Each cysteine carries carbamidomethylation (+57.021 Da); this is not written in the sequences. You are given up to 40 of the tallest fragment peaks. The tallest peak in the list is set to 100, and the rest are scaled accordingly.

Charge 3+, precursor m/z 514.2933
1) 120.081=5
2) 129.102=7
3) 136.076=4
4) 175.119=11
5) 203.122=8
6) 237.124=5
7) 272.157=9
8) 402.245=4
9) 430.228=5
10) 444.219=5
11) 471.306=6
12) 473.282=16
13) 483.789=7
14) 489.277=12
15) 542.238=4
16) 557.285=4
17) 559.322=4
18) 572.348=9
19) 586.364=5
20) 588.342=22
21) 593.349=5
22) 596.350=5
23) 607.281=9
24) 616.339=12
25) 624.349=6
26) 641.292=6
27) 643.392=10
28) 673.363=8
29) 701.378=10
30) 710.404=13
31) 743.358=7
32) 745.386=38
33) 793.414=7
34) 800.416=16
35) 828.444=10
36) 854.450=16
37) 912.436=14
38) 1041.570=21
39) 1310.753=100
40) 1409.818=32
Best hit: MVLRPQEVVSVQR
Confidence in the match: 0.99
Chemical formula: C66H117N21O19S
Calculated monoisotopic mass: 1539.8555 Da
Matched intensity: 45%
Cleavages seen: 8 of 12
Source protein: UDP-3-O-acyl-N-acetylglucosamine deacetylase (CHLRE_16g653350v5, A0A2K3CSZ9)
Residues: 358-370
Species: Chlamydomonas reinhardtii
Neutral mass: 1539.858 Da
Order not shown by the fragments: L3-R4, P5-E7, V11-Q12
Ion assignments: 175.119 -> y1; 402.245 -> y3; 489.277 -> y4; 588.342 -> y5; 1041.570 -> y9; 1310.753 -> y11; 1409.818 -> y12; 854.450 -> b7; 203.122 -> a2

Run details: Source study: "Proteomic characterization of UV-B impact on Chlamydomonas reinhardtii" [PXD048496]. Material from Chlamydomonas reinhardtii was analysed. Sample conditions: material: cells, membrane-enriched pellet; treatment: control (UV-B blocked); time: 16 h; medium: High Salt Medium. Digest: trypsin. Mass spectrometer used: Q Exactive HF.